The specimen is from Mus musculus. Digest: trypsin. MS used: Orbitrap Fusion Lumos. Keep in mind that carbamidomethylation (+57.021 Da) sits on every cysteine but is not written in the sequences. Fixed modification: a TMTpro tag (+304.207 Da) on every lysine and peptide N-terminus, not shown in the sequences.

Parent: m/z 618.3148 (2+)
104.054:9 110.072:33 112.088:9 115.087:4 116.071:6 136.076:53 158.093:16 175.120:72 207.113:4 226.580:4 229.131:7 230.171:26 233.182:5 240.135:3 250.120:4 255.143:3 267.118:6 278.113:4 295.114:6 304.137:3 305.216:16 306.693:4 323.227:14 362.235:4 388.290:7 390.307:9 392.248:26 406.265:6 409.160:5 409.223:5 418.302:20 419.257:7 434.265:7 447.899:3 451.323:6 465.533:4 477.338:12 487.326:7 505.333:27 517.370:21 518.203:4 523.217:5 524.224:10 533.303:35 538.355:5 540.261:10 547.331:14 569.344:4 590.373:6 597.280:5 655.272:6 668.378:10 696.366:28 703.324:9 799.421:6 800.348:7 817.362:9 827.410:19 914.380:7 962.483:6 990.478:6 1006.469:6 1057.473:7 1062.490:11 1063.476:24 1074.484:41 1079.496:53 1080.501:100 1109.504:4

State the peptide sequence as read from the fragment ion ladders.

Charge 2+ and m/z 618.3148 put the neutral mass of the precursor at 1234.615 Da.

Reading from the C-terminal end, the y series starts at water plus a proton (19.018):
y1 175.120: +156.102 = R
y3 409.223: +234.103 = a gap that may be A + Y, or F + S, or H + P (this step gives no order)
y4 540.261: +131.038 = M
y5 703.324: +163.063 = Y
y6 817.362: +114.038 = N
Gap from the last y ion to MH+: 418.26 = N with the terminal +304.21

b ions, from the N-terminus, starting at a proton (1.007):
b1 419.257: +418.250 = N with the terminal +304.21
b2 533.303: +114.046 = N
b3 696.366: +163.063 = Y
b4 827.410: +131.044 = M
b5 990.478: +163.068 = Y
Last b ion to whole peptide (MH+, less water): 227.13 = a gap that may be A + R, or L/I + N, or Q + V (this step gives no order)

From b 990.478, y 175.120 and the neutral mass: 71.03 = A

Record: peptide NNYMYAR, matched; mass 1234.609 Da, calculated.

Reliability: almost certain
Annotated peaks: 175.120: y1 +R; 409.223: y3 +YA; 540.261: y4 +M; 703.324: y5 +Y; 817.362: y6 +N; 419.257: b1 +N; 533.303: b2 +N; 696.366: b3 +Y; 827.410: b4 +M; 990.478: b5 +Y; 158.093: y1-NH3; 229.131: y2-NH3; 800.348: y6-NH3; 668.378: a3; 104.054: Imm-M; 112.088: Imm-R-NH3; 136.076: Imm-Y; 305.216: intact tag